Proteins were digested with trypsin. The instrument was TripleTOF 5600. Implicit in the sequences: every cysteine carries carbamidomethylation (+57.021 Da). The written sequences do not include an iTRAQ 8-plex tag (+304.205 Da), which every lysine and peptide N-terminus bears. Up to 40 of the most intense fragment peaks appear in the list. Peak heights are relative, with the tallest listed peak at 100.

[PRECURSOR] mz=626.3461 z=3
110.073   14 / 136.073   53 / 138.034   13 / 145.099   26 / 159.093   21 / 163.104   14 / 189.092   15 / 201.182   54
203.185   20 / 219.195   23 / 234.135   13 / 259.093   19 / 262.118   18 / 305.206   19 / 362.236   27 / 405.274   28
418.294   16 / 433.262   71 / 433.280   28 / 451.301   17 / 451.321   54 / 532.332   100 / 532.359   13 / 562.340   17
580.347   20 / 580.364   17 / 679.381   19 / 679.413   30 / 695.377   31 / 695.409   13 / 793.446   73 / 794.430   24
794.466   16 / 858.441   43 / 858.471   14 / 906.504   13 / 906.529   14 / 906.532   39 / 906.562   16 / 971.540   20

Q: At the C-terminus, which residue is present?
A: Lysine [K].

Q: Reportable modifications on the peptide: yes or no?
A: No, there is none to report.

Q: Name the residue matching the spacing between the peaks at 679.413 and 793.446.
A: Between the peaks lies a gap of 114.033, matching asparagine (N), for which the residue mass is 114.043.

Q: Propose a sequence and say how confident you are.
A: GAVFNLIYDEK - secure, 99%

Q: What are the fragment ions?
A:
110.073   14 unassigned / 136.073   53 immonium Y / 138.034   13 unassigned / 145.099   26 unassigned / 159.093   21 unassigned / 163.104   14 unassigned / 189.092   15 unassigned / 201.182   54 unassigned
203.185   20 unassigned / 219.195   23 unassigned / 234.135   13 unassigned / 259.093   19 unassigned / 262.118   18 internal-FN / 305.206   19 unassigned / 362.236   27 b1 / 405.274   28 a2
418.294   16 unassigned / 433.262   71 unassigned / 433.280   28 b2 / 451.301   17 unassigned / 451.321   54 y1 / 532.332   100 b3 / 532.359   13 unassigned / 562.340   17 y2-18
580.347   20 unassigned / 580.364   17 y2 / 679.381   19 unassigned / 679.413   30 b4 / 695.377   31 y3 / 695.409   13 unassigned / 793.446   73 b5 / 794.430   24 unassigned
794.466   16 unassigned / 858.441   43 y4 / 858.471   14 unassigned / 906.504   13 unassigned / 906.529   14 unassigned / 906.532   39 b6 / 906.562   16 unassigned / 971.540   20 y5

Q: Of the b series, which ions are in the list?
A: b1, b2, b3, b4, b5 and b6.

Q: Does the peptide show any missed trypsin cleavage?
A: No site was missed.

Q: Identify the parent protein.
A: RNA helicase (Ahy_A02g005555, A0A445E6Z9), residues 490 to 500 (not unique: other genes encoding it, 1).